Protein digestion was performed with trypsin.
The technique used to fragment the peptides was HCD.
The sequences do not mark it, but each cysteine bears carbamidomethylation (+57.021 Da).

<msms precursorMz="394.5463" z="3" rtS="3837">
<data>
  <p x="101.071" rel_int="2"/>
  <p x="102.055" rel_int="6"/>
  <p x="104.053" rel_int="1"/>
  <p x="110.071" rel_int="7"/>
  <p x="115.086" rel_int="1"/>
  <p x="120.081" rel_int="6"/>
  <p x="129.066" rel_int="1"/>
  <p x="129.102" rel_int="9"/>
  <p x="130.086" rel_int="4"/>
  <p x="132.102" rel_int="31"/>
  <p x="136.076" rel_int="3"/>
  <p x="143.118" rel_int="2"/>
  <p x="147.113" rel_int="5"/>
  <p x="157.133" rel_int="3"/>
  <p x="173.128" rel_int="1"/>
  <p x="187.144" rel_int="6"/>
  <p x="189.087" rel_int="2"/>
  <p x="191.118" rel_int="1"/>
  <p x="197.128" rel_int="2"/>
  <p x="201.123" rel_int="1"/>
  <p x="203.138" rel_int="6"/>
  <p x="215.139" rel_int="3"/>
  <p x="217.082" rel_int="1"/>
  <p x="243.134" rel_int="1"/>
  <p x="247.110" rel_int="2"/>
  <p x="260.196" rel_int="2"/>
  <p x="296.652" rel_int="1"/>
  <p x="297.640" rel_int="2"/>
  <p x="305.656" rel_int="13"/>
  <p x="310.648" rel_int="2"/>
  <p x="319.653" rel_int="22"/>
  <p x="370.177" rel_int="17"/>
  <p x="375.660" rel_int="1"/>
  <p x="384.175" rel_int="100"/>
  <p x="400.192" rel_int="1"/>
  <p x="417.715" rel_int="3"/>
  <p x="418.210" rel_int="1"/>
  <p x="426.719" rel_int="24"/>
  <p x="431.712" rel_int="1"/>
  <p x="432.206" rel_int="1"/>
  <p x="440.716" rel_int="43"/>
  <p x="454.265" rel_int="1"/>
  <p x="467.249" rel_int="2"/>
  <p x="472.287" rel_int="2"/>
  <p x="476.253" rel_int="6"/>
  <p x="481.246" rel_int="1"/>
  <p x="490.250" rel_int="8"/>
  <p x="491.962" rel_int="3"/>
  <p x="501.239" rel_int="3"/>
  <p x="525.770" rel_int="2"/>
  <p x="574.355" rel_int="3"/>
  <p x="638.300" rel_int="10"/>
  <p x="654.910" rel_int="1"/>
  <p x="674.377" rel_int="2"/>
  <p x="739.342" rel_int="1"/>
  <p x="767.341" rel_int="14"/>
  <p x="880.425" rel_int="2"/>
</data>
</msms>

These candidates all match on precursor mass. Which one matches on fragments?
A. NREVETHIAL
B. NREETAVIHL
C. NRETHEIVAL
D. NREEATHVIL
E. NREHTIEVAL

Answer: C
Matched b and y ions per candidate: 5 for A, 3 for B, 12 for C, 3 for D and 9 for E.

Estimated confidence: almost certain
Annotated peaks:
ion	m/z
imm(E)	102.055
imm(H)	110.071
y1	132.102
y2	203.138
int. EI-CO	215.139
int. EI	243.134
b5-H2O++	310.648
b5++	319.653
b6-NH3++	375.660
b6++	384.175
b3	400.192
b7-H2O++	431.712
b7-NH3++	432.206
b7++	440.716
b8-H2O++	481.246
b8++	490.250
b4	501.239
b9++	525.770
b5	638.300
a6	739.342
b6	767.341
b7	880.425